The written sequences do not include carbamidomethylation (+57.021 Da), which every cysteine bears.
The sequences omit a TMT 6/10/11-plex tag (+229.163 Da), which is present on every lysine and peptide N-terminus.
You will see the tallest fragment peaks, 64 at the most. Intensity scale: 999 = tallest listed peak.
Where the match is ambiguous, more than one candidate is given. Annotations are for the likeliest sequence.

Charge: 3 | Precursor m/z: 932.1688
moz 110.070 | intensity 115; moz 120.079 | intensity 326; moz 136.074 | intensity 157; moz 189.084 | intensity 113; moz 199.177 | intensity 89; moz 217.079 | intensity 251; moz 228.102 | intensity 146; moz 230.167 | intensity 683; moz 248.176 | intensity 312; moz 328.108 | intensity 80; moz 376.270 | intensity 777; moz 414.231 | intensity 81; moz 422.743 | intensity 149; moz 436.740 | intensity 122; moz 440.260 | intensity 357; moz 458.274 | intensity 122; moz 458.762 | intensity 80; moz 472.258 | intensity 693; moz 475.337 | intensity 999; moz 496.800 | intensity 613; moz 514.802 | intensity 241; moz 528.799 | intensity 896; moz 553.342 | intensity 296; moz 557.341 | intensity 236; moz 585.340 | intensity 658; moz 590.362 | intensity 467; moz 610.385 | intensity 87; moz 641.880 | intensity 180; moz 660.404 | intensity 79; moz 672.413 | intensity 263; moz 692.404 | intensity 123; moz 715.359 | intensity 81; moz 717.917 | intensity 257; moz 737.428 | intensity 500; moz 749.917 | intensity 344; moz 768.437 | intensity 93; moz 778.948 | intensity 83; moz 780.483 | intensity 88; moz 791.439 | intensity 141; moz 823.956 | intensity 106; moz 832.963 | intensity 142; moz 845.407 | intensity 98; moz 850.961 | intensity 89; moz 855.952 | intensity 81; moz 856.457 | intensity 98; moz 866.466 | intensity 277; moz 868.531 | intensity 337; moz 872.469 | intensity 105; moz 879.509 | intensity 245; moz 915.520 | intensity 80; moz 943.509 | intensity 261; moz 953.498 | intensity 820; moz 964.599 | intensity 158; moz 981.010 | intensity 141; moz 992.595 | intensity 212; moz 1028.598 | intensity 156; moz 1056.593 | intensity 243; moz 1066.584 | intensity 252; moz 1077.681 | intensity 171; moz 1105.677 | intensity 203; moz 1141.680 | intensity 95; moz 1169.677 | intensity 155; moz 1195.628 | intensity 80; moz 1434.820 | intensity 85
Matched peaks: y1 +K (376.270); y2 +V (475.337); y3 +D (590.362); y4 +F (737.428); y5 +E (866.466); y6 +S (953.498); y7 +I (1066.584); y8 +E (1195.628); b5 (872.469); b5²⁺ (436.740); b6 +A (943.509); b6²⁺ (472.258); b7 +I (1056.593); b7²⁺ (528.799); b8 +I (1169.677); b8²⁺ (585.340); b9²⁺ +I (641.880); b10²⁺ +T (692.404); b11²⁺ +D (749.917); b6-CH4SO (879.509); b7-CH4SO (992.595); b8-CH4SO (1105.677); b12-H2O²⁺ (791.439); b13-H2O²⁺ (855.952); a6 (915.520); a7 (1028.598); a8 (1141.680); TD-CO internal (189.084); TD internal (217.079); imm. F (120.079); whole tag (230.167); b13-H2O²⁺ isotope (856.457)
Peptide matches:
- RM(ox)EPIAIIITDTEISEFDVK, very high
Modified residues: oxidation on M2
Error: -14.1 ppm
Bond coverage: 15 of 19
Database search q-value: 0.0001
From protein: A-kinase anchor protein 5 (Akap5, D3YVF0)
Species: Mus musculus
Neutral mass: 2793.485 Da
Residues whose order the peaks leave open: R1-I5

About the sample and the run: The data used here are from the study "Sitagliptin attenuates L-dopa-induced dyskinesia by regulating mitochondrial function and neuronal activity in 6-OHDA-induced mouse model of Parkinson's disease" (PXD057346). The sample is from Mus musculus. Peptides were produced with trypsin as the protease. How were the spectra acquired? On Orbitrap Exploris 240, using HCD.